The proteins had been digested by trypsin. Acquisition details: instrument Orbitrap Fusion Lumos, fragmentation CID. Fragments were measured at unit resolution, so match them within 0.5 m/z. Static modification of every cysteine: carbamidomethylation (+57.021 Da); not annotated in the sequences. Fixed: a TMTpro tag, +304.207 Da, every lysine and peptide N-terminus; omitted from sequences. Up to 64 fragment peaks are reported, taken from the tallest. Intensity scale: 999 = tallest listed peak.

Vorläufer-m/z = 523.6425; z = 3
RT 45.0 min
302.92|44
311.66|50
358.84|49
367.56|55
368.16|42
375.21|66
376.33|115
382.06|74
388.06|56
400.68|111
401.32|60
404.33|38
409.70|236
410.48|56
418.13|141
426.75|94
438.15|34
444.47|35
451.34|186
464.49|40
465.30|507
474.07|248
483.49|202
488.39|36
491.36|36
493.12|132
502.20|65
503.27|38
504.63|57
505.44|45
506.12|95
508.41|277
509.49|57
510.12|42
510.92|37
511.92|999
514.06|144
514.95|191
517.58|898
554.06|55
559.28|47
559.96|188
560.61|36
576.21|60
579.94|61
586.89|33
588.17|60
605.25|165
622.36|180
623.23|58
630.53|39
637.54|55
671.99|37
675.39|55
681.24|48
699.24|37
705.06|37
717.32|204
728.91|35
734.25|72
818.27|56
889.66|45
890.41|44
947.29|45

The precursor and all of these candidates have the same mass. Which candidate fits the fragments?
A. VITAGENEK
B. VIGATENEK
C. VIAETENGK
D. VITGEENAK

The answer is VIAETENGK, option C.

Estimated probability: 0.99
Marked peaks: a1 or y4++ at 376.33; b5-H2O++ at 400.68; b1 at 404.33; b5++ at 409.70; y5++ at 426.75; y1 at 451.34; b6-H2O++ at 465.30; y2 at 508.41; y2 13C at 509.49; b8++ at 559.96; y3 at 622.36; y3 13C at 623.23; b4 at 717.32